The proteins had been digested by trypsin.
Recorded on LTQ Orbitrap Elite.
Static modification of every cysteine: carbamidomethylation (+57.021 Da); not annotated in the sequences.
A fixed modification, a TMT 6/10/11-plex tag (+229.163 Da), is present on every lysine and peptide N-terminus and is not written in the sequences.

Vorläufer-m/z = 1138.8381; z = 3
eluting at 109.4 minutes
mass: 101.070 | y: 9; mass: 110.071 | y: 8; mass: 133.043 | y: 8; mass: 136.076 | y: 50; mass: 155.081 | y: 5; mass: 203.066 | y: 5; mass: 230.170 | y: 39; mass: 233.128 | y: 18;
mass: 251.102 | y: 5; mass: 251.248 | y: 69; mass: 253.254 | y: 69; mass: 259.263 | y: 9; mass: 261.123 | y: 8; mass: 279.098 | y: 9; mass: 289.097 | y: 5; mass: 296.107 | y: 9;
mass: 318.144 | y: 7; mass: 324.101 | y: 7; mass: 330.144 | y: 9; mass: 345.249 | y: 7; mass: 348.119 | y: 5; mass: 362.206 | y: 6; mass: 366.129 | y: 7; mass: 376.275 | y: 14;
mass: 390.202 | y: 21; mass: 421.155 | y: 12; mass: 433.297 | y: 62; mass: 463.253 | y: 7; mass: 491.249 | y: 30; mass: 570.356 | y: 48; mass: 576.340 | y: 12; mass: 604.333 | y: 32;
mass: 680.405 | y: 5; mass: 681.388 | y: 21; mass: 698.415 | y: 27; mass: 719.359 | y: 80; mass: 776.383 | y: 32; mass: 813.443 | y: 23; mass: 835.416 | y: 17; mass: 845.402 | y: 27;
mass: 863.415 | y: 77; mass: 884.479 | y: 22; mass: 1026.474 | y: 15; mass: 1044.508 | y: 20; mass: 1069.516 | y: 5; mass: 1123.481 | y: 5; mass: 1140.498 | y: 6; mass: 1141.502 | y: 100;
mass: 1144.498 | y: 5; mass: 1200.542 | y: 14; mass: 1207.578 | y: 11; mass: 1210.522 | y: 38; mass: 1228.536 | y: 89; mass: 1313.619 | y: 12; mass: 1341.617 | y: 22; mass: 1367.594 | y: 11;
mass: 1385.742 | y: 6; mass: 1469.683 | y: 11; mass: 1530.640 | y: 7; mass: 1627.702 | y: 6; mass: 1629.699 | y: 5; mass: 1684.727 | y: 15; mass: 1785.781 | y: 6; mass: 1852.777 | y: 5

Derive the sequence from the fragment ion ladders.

The precursor has m/z 1138.8381 and charge 3+, which gives a neutral mass of 3413.492 Da.

Here is the y series, read from the C-terminus and starting from water plus a proton (19.018):
y1 376.275: +357.257 = K(+229.16)
y2 433.297: +57.022 = G
y3 570.356: +137.059 = H
y4 698.415: +128.059 = Q
y5 813.443: +115.028 = D
y6 884.479: +71.036 = A
y7 1044.508: +160.029 = C(+57.02)
y8 1207.578: +163.070 = Y
y9 1367.594: +160.016 = C(+57.02)
y11 1627.702: +260.108 = perhaps L/I + M(+15.99), or P + Y (order unknown)
y12 1684.727: +57.025 = G
y13 1785.781: +101.054 = T
Step from the last y ion to MH+: 1628.72 = a stretch of undetermined residues

b ladder from the N-terminus, baseline proton = 1.007:
b1 390.202: +389.195 = C(+57.02) with the terminal +229.16
b2 491.249: +101.047 = T
b3 604.333: +113.084 = L/I
b4 719.359: +115.026 = D
b5 776.383: +57.024 = G
b6 863.415: +87.032 = S
b7 1026.474: +163.059 = Y
b8 1141.502: +115.028 = D
b9 1228.536: +87.034 = S
b10 1341.617: +113.081 = L/I
b11 1469.683: +128.066 = Q
b12 1629.699: +160.016 = C(+57.02)

Partial sequence: CTLDGSYDSLQCTG{260.108}CYCADQHGK. Read L as L or I.

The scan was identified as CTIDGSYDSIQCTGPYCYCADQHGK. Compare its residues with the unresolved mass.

260.108: PY, 260.116 by calculation
The peptide's calculated mass is 3413.483 Da.

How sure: very high
Matched peaks: {"imm. Q": 101.070, "imm. H": 110.071, "imm. C(cam)": 133.043, "imm. Y": 136.076, "internal GP": 155.081, "internal DS": 203.066, "intact tag": 230.170, "internal PY-CO": 233.128, "internal SY": 251.102, "internal PY": 261.123, "internal YD": 279.098, "internal QC": 289.097, "internal YC-CO": 296.107, "internal GPY": 318.144, "internal YC": 324.101, "internal SYD-H2O": 348.119, "a1": 362.206, "internal SYD": 366.129, "y1": 376.275, "b1": 390.202, "internal PYC": 421.155, "y2": 433.297, "a2": 463.253, "b2": 491.249, "y3": 570.356, "a3": 576.340, "b3": 604.333, "y4-H2O": 680.405, "y4-NH3": 681.388, "y4": 698.415, "b4": 719.359, "b5": 776.383, "y5": 813.443, "a6": 835.416, "b6-H2O": 845.402, "b6": 863.415, "y6": 884.479, "b7": 1026.474, "y7": 1044.508, "b8-H2O": 1123.481, "b8": 1141.502, "a9": 1200.542, "y8": 1207.578, "b9-H2O": 1210.522, "b9": 1228.536, "a10": 1313.619, "b10": 1341.617, "y9": 1367.594, "b11": 1469.683, "y11": 1627.702, "b12": 1629.699, "y12": 1684.727, "y13": 1785.781}